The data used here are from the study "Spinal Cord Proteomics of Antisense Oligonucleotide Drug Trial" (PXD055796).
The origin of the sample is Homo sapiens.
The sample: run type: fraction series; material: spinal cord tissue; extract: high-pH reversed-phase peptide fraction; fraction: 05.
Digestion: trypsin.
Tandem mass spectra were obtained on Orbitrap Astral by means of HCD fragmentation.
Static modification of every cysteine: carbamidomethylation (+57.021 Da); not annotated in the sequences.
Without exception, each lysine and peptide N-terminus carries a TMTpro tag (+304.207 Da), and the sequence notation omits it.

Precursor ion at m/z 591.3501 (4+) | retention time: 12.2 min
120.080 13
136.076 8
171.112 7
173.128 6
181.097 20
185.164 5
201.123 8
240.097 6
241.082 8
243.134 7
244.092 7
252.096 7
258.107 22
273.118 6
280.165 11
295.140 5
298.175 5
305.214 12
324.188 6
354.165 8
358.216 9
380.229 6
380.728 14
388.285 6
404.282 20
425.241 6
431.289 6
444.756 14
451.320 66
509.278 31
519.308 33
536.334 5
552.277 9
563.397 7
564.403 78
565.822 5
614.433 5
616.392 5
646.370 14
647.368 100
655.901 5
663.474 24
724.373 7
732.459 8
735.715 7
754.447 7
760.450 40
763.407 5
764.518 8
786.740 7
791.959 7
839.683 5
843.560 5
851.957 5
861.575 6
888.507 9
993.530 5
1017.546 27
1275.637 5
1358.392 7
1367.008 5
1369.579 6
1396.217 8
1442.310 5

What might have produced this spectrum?
VDQIQEIVTGNPTVIK - 0.99

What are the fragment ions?
internal VT-CO = 173.128; internal VT = 201.123; internal QE-H2O = 240.097; internal EI = 243.134; internal DQ = 244.092; internal QE = 258.107; internal TGN = 273.118; internal PTV-H2O = 280.165; internal PTV = 298.175; intact tag = 305.214; b1 = 404.282; y5^2 = 431.289; y1 = 451.320; b2 = 519.308; y2 = 564.403; b3 = 647.368; y3 = 663.474; a4 = 732.459; b4 = 760.450; y4 = 764.518; y5-H2O = 843.560; y5 = 861.575; b5 = 888.507; b6 = 1017.546

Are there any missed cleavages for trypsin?
Zero missed sites.

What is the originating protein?
Ras GTPase-activating-like protein IQGAP1 (IQGAP1, P46940), residues 1038 to 1053.

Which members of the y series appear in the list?
y1, y2, y3, y4 and y5.

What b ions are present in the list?
b1, b2, b3, b4, b5 and b6.